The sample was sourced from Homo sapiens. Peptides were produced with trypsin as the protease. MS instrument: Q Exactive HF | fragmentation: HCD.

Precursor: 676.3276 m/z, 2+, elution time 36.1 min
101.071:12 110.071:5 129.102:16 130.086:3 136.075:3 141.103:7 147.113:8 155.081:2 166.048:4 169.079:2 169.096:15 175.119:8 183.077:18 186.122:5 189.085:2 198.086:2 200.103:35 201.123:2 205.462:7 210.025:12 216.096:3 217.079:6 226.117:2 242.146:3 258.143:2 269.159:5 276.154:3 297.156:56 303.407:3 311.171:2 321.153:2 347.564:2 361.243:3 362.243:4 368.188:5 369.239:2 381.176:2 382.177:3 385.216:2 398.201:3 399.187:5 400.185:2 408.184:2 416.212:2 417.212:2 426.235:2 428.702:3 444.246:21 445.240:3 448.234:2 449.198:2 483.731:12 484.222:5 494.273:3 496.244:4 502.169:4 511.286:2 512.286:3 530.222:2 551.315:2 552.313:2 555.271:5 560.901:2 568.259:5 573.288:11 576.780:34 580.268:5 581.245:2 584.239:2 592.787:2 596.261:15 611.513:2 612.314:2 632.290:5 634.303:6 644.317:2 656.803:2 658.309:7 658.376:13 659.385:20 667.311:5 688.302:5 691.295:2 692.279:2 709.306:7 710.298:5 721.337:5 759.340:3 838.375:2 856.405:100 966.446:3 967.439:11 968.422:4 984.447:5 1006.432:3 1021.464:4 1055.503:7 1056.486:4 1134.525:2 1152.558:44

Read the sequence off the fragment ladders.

With m/z 676.3276 and charge 2+, the precursor has a neutral mass of 1350.641 Da.

y series | from C-terminus | start H2O + H+ (19.018):
y1 147.113: +128.095 = K
y2 276.154: +129.041 = E
y4 444.246: +168.092 = a gap that fits A + P (order open)
y5 573.288: +129.042 = E
y6 688.302: +115.014 = D
y7 759.340: +71.038 = A
y8 856.405: +97.065 = P
y9 984.447: +128.042 = Q
y10 1055.503: +71.056 = A
y11 1152.558: +97.055 = P
Step from the last y ion to MH+: 199.09 = a gap that fits A + Q (order open)

In the b series, reading runs from the N-terminus and begins at a proton (1.007):
b2 200.103: +199.096 = a gap that fits A + Q (order open)
b3 297.156: +97.053 = P
b4 368.188: +71.032 = A
b5 496.244: +128.056 = Q

Combined: (199.096 Da)PAQPADE(168.092 Da)EK. These steps give only the mass of each gap.

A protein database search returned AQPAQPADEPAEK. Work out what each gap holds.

- AQ: calculated 199.096, observed 199.096
- PA: calculated 168.090, observed 168.092
Peptide mass: 1350.642 Da (calculated).

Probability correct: 99%
Peak assignments:
| m/z | ion |
|---|---|
| 147.113 | y1 |
| 276.154 | y2 |
| 444.246 | y4 |
| 573.288 | y5 |
| 688.302 | y6 |
| 759.340 | y7 |
| 856.405 | y8 |
| 428.702 | y8 2+ |
| 984.447 | y9 |
| 1055.503 | y10 |
| 1152.558 | y11 |
| 576.780 | y11 2+ |
| 200.103 | b2 |
| 297.156 | b3 |
| 368.188 | b4 |
| 496.244 | b5 |
| 129.102 | y1-H2O |
| 130.086 | y1-NH3 |
| 258.143 | y2-H2O |
| 426.235 | y4-H2O |
| 555.271 | y5-H2O |
| 966.446 | y9-H2O |
| 967.439 | y9-NH3 |
| 483.731 | y9-H2O 2+ |
| 484.222 | y9-NH3 2+ |
| 1134.525 | y11-H2O |
| 568.259 | y11-NH3 2+ |
| 632.290 | y12-NH3 2+ |
| 183.077 | b2-NH3 |
| 269.159 | a3 |
| 667.311 | precursor-H2O 2+ |
| 141.103 | internal PA-CO |
| 169.096 | internal PA |
| 226.117 | internal QP |
| 580.268 | internal PAQPAD |
| 101.071 | immonium Q |